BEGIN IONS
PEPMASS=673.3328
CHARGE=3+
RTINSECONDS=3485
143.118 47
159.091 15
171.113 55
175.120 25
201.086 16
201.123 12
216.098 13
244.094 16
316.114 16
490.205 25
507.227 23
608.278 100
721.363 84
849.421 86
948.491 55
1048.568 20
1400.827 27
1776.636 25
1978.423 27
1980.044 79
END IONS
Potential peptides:
1. GLAEDIENEVVQITW(+31.99)NR, 0.40
2. something unlisted, 0.60
Measured neutral mass: 2016.977 Da
Ion assignments: y4 at 608.278, y6 at 849.421, y5 at 721.363, y7 at 948.491, b2 at 171.113, a2 at 143.118, y3-NH3 at 490.205, y1 at 175.120, y3 at 507.227, internal EN at 244.094, internal AE at 201.086, internal AED at 316.114, immonium W at 159.091, internal EN-CO at 216.098

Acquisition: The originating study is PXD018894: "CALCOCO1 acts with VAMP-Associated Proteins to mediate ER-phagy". The biological material was derived from Homo sapiens. GFP immunoprecipitation (µMACS), SDS-PAGE, in-gel reduction, alkylation and trypsin digestion, C18 tip cleanup; EASY-nLC1000 with 50 cm C18 EASY-Spray column, 50 min gradient; Q Exactive, data-dependent Top10. Sample conditions: strain: Flp-In T-REx HEK293; material: cell lysate; genotype: stable expression of EGFP-CALCOCO1; treatment: bait: EGFP-CALCOCO1; extract: GFP immunoprecipitate. enzyme=trypsin. MS2 spectra: HCD, acquired on Q Exactive.